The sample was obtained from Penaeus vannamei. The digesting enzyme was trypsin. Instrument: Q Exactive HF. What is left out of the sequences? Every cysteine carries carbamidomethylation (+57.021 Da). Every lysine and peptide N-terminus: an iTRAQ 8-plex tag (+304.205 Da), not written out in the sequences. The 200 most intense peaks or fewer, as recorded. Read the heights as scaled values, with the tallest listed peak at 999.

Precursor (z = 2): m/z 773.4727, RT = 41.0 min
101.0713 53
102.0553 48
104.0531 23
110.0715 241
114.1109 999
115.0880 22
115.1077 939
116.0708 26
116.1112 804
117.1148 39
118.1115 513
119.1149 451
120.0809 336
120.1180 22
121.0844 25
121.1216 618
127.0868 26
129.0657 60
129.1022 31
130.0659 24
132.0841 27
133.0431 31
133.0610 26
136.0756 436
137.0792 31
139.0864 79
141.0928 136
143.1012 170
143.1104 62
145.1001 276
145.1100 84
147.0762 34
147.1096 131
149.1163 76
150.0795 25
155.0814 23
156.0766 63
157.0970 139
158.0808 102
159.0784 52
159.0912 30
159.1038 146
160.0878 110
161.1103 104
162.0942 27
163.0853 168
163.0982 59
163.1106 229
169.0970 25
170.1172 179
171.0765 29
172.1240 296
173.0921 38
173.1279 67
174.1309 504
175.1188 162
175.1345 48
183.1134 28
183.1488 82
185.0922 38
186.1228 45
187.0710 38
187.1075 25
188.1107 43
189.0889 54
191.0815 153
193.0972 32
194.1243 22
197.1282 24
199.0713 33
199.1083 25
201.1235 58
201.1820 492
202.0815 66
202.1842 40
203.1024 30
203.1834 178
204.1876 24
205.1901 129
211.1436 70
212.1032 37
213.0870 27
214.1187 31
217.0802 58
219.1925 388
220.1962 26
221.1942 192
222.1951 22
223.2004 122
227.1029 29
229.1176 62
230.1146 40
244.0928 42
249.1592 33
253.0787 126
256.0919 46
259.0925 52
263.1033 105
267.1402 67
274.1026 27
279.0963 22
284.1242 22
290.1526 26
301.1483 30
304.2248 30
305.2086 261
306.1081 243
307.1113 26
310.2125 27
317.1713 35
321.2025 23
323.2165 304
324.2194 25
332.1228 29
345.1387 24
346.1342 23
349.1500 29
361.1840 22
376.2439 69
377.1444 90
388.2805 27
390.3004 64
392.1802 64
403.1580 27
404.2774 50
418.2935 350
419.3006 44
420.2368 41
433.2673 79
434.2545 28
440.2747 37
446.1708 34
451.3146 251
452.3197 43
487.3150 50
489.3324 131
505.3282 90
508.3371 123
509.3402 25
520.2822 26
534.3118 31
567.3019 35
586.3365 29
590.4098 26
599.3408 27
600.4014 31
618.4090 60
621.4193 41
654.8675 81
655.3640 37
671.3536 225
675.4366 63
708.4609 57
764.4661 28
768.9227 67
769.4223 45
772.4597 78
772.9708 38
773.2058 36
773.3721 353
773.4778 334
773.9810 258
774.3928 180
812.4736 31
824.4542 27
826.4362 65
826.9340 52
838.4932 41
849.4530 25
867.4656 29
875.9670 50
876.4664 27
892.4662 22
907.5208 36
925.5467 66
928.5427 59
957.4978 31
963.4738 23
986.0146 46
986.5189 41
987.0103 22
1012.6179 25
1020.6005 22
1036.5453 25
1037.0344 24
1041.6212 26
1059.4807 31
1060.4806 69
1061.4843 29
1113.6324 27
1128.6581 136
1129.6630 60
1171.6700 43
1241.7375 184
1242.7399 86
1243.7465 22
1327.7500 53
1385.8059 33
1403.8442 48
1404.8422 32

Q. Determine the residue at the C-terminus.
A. Lysine, written K.

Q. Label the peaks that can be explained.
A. 451.3146 y(1) +K; 508.3371 y(2) +G; 621.4193 y(3) +I; 708.4609 y(4) +S; 928.5427 y(6) +GY; 1041.6212 y(7) +L; 1128.6581 y(8) +S; 418.2935 b(1) +I; 505.3282 b(2) +S; 618.4090 b(3) +L; 675.4366 b(4) +G; 838.4932 b(5) +Y; 925.5467 b(6) +S; 487.3150 b(2)-H2O; 600.4014 b(3)-H2O; 907.5208 b(6)-H2O; 1020.6005 b(7)-H2O; 390.3004 a(1); 590.4098 a(3); 764.4661 parent-H2O^2; 773.4778 parent^2; 136.0756 imm(Y); 114.1109 tag reporter; 115.1077 tag reporter; 116.1112 tag reporter; 117.1148 tag reporter; 118.1115 tag reporter; 119.1149 tag reporter; 120.1180 tag reporter; 121.1216 tag reporter; 137.0792 imm(Y)+i; 419.3006 b(1)+i; 452.3197 y(1)+i; 509.3402 y(2)+i; 773.9810 parent^2+i; 1129.6630 y(8)+i

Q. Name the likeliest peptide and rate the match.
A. ISLGYSIGK, secure

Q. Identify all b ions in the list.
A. b1, b2, b3, b4, b5 and b6.

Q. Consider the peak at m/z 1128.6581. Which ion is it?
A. m/z 1128.6581 = y(8); the last 8 residues (SLGYSIGK), charge 1+.

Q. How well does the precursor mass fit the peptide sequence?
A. Theory gives m/z 773.4767; the error is then -5.1 ppm.